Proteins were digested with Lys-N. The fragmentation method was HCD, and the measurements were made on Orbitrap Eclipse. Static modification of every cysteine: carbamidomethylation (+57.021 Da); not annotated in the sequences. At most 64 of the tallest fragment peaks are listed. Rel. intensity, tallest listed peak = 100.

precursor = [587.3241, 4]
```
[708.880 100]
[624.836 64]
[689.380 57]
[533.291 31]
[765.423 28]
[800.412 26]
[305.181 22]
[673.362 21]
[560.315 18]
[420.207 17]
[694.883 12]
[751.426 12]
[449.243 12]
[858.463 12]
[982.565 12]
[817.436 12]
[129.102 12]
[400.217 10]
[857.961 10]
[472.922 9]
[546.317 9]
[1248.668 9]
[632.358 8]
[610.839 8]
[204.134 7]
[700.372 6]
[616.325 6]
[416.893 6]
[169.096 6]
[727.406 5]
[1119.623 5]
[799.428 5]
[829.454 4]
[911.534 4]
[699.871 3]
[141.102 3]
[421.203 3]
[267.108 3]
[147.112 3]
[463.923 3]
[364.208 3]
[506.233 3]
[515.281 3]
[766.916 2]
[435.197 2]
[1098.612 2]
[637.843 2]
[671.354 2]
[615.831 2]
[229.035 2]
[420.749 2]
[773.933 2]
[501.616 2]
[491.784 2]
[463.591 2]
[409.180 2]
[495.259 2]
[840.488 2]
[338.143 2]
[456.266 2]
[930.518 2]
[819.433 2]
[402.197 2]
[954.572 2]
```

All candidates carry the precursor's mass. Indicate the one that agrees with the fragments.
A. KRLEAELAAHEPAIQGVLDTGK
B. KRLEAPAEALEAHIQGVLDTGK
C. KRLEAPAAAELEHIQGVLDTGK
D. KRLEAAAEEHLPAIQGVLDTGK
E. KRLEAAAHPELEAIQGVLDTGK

A.

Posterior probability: 99%
Assigned peaks: y1-H2O 129.102; PA-CO internal 141.102; y1 147.112; PA internal 169.096; y2 204.134; HE internal 267.108; y3 305.181; AHE internal 338.143; b6^2+ 364.208; y8-H2O^2+ 400.217; y4-H2O 402.197; AAHE internal 409.180; b11^3+ 416.893; y4 420.207; b7^2+ 420.749; AHEP internal 435.197; b12^3+ 449.243; b8^2+ 456.266; b13^3+ 472.922; b9^2+ 491.784; y5-H2O 515.281; y5 533.291; b10^2+ 560.315; b11-H2O^2+ 615.831; b11-NH3^2+ 616.325; b11^2+ 624.836; y6 632.358; b12^2+ 673.362; y7 689.380; b13-H2O^2+ 699.871; b13-NH3^2+ 700.372; b13^2+ 708.880; b6 727.406; b14^2+ 765.423; y8-H2O 799.428; y8-NH3 800.412; y8 817.436; b15^2+ 829.454; b7 840.488; b16^2+ 857.961; b16^2+ isotope 858.463; b8 911.534; y9 930.518; a9 954.572; b9 982.565; y11 1098.612; b10 1119.623; b11 1248.668